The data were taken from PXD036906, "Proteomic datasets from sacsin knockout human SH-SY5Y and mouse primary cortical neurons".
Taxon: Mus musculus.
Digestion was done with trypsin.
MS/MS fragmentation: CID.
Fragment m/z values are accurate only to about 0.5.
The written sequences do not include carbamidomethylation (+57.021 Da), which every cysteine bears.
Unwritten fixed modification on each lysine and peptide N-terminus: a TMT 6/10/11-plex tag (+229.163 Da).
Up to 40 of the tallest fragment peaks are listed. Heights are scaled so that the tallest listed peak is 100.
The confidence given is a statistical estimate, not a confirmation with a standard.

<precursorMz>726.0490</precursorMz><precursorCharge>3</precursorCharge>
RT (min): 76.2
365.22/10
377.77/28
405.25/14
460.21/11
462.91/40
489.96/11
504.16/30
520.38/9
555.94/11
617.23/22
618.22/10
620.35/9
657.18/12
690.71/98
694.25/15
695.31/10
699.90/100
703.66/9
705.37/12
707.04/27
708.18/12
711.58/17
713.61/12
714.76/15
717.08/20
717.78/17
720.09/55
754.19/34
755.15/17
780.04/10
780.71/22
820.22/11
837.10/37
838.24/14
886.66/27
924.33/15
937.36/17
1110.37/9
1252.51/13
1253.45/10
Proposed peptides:
#1 FLSCTVEADGIHLVTER 0.99
Modifications: only the fixed ones | Formula: C92[13C]4H155N24[15N]O30S | Calculated monoisotopic mass: 2175.1197 Da | Error: +2.5 ppm | Matched intensity: 44% | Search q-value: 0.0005 | Species: Mus musculus
Peak assignments:
y6++ 377.77
y3+ 405.25
y8++ 462.91
y4+ 504.16
y9++ 520.38
y10++ 555.94
y5+ 617.23
y5+ isotope 618.22
y11++ 620.35
y6+ 754.19
y6+ isotope 755.15
b12++ 780.71
b5-H2O+ 820.22
b13++ 837.10
b14++ 886.66
y8+ 924.33
b6+ 937.36
y10+ 1110.37
b9+ 1252.51
b9+ isotope 1253.45